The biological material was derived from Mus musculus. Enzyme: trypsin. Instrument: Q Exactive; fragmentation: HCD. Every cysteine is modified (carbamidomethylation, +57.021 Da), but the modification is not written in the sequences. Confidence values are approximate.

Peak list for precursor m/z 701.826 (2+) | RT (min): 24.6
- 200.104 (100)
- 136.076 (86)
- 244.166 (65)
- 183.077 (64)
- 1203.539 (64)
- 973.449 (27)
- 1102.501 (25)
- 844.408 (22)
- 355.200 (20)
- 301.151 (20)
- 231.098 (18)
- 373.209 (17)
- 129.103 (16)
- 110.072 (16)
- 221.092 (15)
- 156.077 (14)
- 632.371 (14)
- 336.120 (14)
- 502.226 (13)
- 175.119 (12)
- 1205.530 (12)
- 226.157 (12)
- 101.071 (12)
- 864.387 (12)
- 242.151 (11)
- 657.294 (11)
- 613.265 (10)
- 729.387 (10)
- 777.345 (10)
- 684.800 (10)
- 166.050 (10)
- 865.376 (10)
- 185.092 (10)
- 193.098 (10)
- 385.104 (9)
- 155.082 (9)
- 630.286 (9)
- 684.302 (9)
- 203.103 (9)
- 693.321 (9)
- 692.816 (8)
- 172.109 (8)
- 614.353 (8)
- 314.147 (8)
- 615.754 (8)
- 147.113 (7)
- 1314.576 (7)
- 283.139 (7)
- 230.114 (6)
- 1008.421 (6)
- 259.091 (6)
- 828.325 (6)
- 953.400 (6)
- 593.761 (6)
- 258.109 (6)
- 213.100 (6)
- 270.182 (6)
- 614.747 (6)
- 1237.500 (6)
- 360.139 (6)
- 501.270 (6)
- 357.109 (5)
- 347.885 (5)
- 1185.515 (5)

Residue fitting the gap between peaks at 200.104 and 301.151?
The distance between the peaks is 101.047, which fits the residue mass of threonine (T), 101.048.

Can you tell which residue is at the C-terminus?
Lysine [K].

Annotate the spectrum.
147.113 → y1
244.166 → y2
373.209 → y3
501.270 → y4
614.353 → y5
729.387 → y6
844.408 → y7
973.449 → y8
1102.501 → y9
1203.539 → y10
200.104 → b2
301.151 → b3
129.103 → y1-H2O
226.157 → y2-H2O
355.200 → y3-H2O
593.761 → y10-NH3++
1314.576 → y11-NH3
657.294 → y11-H2O++
183.077 → b2-NH3
283.139 → b3-H2O
172.109 → a2
692.816 → precursor-H2O++
203.103 → int TE-CO
230.114 → int QT
231.098 → int TE
242.151 → int LQ
258.109 → int QE
259.091 → int EE
360.139 → int TEE
101.071 → immonium Q
693.321 → precursor-H2O++ M+1

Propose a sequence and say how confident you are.
* AQTEEDDLQEPK [99%]

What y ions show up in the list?
y1, y2, y3, y4, y5, y6, y7, y8, y9 and y10.

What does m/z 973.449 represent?
m/z 973.449 represents y8, namely the last 8 residues (EDDLQEPK), charge 1+.

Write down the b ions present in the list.
b2 and b3.